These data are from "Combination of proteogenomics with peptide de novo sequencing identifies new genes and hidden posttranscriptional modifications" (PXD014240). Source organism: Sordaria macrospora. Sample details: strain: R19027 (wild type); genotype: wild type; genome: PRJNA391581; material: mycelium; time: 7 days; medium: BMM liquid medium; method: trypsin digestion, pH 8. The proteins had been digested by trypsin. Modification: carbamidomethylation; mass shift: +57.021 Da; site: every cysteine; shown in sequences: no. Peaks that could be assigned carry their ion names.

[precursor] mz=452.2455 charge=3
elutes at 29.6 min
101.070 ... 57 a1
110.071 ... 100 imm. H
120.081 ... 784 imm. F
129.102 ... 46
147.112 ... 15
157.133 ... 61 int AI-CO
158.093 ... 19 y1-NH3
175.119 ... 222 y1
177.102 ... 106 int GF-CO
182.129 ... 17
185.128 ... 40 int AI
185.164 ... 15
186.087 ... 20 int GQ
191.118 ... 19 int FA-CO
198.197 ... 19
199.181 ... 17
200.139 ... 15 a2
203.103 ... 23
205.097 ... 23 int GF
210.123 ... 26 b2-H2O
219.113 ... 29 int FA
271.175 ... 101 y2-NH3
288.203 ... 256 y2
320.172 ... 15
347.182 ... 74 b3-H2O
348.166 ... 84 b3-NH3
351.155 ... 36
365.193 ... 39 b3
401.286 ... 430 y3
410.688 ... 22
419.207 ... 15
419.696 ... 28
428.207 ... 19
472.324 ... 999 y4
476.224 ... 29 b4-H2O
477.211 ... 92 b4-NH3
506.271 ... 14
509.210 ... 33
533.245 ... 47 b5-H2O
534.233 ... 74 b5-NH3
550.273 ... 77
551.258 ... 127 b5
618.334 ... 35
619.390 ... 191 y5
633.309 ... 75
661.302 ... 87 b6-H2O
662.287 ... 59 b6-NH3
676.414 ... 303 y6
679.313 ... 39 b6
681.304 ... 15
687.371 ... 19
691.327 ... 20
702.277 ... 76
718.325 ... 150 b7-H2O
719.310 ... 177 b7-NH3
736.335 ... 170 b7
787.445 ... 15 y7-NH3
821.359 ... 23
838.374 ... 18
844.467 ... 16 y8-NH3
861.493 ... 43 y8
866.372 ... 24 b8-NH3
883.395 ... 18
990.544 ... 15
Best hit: QVHEGQGFAIIR [0.99]
Modified residues: none; Mass error: -0.5 ppm; Explained intensity: 88%; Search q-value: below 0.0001; From protein: TauD/TfdA-like domain-containing protein (SMACR_05138, A0A8S8ZUR4); Protein positions: 94-105; Organism: Sordaria macrospora